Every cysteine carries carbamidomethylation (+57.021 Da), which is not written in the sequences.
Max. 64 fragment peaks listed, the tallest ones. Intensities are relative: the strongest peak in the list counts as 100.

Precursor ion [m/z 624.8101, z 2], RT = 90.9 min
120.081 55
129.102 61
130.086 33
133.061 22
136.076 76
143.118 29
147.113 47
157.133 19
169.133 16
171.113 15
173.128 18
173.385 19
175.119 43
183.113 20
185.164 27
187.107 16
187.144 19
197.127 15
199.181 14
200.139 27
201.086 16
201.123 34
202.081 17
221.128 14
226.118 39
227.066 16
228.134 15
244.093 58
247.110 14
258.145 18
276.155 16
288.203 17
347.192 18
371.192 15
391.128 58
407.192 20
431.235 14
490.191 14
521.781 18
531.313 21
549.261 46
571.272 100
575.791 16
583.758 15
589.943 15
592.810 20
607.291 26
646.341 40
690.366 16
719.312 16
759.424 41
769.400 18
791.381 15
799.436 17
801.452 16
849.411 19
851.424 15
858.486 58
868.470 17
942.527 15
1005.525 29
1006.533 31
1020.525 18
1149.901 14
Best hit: DQM[Oxidation]VLDALAEK
Chance of being right: 0.99
Elemental formula: C52H89N13O20S
Monoisotopic mass: 1247.6068 Da
Mass error: -0.9 ppm
Cleavages seen: 8 of 10
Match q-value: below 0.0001
Observed mass: 1247.606 Da
Marked peaks:
| m/z | ion |
|---|---|
| 129.102 | y1-18 |
| 244.093 | b2 |
| 858.486 | y8 |
| 391.128 | b3 |
| 147.113 | y1 |
| 759.424 | y7 |
| 646.341 | y6 |
| 130.086 | y1-17 |
| 1006.533 | y9 isotope |
| 1005.525 | y9 |
| 531.313 | y5 |
| 592.810 | prec-64^2 |
| 258.145 | y2-18 |
| 347.192 | y3 |
| 227.066 | b2-17 |
| 276.155 | y2 |
| 371.192 | internal DALA |
| 490.191 | b4 |

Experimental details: Sample conditions: organism: human gut microbiota; material: fecal microbes (stool). Proteins were subjected to digestion with trypsin. Instrument: Orbitrap Fusion, HCD.